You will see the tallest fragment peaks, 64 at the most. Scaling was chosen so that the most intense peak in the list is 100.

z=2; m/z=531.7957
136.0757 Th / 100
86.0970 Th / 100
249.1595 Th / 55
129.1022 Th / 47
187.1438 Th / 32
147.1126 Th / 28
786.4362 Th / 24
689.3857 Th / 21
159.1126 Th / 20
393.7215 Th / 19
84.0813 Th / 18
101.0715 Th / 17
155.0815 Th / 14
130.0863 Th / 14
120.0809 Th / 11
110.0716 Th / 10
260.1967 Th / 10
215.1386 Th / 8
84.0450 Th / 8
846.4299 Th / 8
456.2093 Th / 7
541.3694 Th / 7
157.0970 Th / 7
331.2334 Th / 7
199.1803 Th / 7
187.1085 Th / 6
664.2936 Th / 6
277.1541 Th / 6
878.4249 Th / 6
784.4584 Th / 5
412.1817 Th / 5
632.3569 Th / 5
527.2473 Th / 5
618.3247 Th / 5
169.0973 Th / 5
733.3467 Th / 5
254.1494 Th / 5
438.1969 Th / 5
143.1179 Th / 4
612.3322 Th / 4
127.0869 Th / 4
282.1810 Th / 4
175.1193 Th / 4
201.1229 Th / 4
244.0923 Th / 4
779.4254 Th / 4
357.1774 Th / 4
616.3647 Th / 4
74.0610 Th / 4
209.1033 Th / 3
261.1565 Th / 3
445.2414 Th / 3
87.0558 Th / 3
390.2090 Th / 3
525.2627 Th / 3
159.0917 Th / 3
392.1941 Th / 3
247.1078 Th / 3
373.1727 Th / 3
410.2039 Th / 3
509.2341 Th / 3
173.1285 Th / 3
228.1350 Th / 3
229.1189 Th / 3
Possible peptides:
#1 LYPGVSDALK (prob. 99%)
Formula: C49H79N11O15
Theoretical neutral mass: 1061.5757 Da
Intensity explained: 70%
Backbone bonds with an ion: 6 of 9
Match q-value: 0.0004
Observed mass: 1061.577 Da
Order not shown by the fragments: L1-Y2, V5-D7
Identified fragments: {"84.0813": "immonium K-NH3", "86.0970": "immonium L/I", "127.0869": "PG-CO internal", "129.1022": "y1-H2O", "130.0863": "y1-NH3", "136.0757": "immonium Y", "147.1126": "y1", "155.0815": "PG internal", "157.0970": "GV internal", "159.1126": "VS-CO internal", "169.0973": "VS-H2O internal", "187.1085": "VS internal", "249.1595": "a2", "254.1494": "PGV internal", "260.1967": "y2", "277.1541": "b2", "331.2334": "y3", "373.1727": "VSDA internal", "393.7215": "y8^2", "456.2093": "PGVSD internal", "527.2473": "PGVSDA internal", "632.3569": "y6", "689.3857": "y7", "786.4362": "y8"}

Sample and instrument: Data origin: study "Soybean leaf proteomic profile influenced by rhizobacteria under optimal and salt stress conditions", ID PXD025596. Species sampled: Glycine max. Experimental condition: material: leaf; setting: growth chamber, vermiculite; time: 28 days after planting. The digesting enzyme was trypsin. MS used: Q Exactive HF.